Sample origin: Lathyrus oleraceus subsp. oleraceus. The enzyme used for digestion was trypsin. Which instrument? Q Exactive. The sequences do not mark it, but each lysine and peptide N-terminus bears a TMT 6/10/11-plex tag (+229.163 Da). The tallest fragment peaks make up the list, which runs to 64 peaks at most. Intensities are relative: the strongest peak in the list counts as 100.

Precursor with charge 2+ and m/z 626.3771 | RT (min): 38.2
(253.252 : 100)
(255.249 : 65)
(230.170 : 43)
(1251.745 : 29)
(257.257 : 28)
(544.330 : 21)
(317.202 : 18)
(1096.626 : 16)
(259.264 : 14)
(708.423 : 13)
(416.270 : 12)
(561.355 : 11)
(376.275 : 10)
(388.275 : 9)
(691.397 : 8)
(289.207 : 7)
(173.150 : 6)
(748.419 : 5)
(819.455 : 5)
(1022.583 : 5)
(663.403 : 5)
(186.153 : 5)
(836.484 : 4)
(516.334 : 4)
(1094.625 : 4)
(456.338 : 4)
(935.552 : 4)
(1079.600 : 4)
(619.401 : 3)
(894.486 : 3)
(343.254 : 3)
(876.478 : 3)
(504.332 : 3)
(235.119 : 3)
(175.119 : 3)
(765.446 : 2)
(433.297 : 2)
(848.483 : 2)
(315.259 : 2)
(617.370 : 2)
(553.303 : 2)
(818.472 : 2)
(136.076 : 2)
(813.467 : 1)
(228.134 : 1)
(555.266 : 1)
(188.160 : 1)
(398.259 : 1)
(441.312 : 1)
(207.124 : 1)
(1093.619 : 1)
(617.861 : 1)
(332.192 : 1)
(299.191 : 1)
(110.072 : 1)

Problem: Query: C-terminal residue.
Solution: Lysine, written K.

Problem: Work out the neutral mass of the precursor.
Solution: Mass (neutral) 1250.740 Da, computed as (m/z − 1.00728) × 2.

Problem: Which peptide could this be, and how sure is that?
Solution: SVQFGQK
Probability correct: 0.99

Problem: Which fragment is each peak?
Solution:
- 376.275: y(1)
- 504.332: y(2)
- 561.355: y(3)
- 708.423: y(4)
- 836.484: y(5)
- 935.552: y(6)
- 317.202: b(1)
- 416.270: b(2)
- 544.330: b(3)
- 691.397: b(4)
- 748.419: b(5)
- 876.478: b(6)
- 819.455: y(5)-NH3
- 398.259: b(2)-H2O
- 289.207: a(1)
- 388.275: a(2)
- 516.334: a(3)
- 663.403: a(4)
- 848.483: a(6)
- 617.370: prec-H2O^2
- 617.861: prec-NH3^2
- 1251.745: prec
- 230.170: whole tag